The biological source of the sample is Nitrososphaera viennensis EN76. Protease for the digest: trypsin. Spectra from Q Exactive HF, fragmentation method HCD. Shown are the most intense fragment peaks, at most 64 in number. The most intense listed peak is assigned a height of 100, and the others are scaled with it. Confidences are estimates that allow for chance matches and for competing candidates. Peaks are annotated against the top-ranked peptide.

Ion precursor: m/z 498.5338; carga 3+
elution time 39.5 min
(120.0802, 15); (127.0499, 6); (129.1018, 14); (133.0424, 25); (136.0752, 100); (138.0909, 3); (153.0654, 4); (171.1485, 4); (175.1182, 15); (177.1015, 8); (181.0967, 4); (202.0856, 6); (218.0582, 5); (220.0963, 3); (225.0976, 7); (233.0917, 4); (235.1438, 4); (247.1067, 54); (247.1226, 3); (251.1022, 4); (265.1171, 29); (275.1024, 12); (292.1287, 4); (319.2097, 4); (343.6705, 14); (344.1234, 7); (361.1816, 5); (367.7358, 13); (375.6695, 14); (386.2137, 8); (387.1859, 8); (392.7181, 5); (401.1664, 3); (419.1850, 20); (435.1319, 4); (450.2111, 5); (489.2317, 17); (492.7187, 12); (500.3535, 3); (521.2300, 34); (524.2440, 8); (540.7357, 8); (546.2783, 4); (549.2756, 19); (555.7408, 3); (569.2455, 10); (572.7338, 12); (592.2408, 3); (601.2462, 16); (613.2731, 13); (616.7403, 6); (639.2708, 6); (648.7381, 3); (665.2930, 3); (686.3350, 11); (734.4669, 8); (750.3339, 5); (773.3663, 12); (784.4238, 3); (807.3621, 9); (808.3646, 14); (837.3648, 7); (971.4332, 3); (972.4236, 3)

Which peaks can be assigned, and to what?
{"y1": 175.12, "y3": 450.21, "y4": 613.27, "y5": 750.33, "y5^2": 375.67, "y6": 837.36, "y6^2": 419.19, "y7^2": 492.72, "y8^2": 521.23, "y9^2": 601.25, "y9^3": 401.17, "y2-NH3^2": 153.07, "y3-CH4SO": 386.21, "y4-CH4SO": 549.28, "y5-CH4SO": 686.34, "y5-CH4SO^2": 343.67, "y6-CH4SO": 773.37, "y6-CH4SO^2": 387.19, "y8-CH4SO^2": 489.23, "y9-CH4SO^2": 569.25, "y9-H2O^2": 592.24, "b2-H2O": 275.10, "b3-H2O": 435.13, "a2": 265.12, "int C(cam)G": 218.06, "int SH": 225.10, "int YQ": 292.13, "imm F": 120.08, "imm C(cam)": 133.04, "imm Y": 136.08}

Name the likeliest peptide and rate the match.
EYC(cam)GFSHYQM(ox)R (confident, 99%)
Another precursor seems to contribute: YNDKYPADYADR, charge 3, m/z 497.55; its peaks: y3 361.18, y4 524.24, y5 639.27, y7 807.36